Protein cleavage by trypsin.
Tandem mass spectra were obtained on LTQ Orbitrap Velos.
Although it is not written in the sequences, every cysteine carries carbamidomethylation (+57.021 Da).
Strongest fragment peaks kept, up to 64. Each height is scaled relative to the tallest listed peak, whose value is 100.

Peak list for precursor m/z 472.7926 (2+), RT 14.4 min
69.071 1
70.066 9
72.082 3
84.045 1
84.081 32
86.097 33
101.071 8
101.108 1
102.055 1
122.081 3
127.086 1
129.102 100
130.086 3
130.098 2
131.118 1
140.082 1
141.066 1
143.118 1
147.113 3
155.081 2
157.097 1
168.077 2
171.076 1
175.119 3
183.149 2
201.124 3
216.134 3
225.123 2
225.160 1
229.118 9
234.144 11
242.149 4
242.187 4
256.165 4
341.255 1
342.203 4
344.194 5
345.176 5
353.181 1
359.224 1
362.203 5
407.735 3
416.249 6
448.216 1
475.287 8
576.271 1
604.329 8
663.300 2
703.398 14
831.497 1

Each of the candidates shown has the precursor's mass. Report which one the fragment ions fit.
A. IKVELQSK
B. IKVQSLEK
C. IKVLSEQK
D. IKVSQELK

A, sequence IKVELQSK. b and y ions matched to peaks: 10 for A, 7 for B, 7 for C and 7 for D.

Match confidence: 99%
Marked peaks:
mz,ion
129.102,y1-H2O
86.097,imm. L/I
84.081,imm. K-NH3
703.398,y6
234.144,y2
475.287,y4
604.329,y5
101.071,imm. Q
416.249,y7 2+
345.176,y3-NH3
344.194,y3-H2O
362.203,y3
342.203,internal VEL
242.187,b2
147.113,y1
72.082,imm. V
407.735,y7-NH3 2+
216.134,y2-H2O
130.086,y1-NH3
84.045,imm. E-H2O
831.497,y7
102.055,imm. E
101.108,imm. K
341.255,b3
225.160,b2-NH3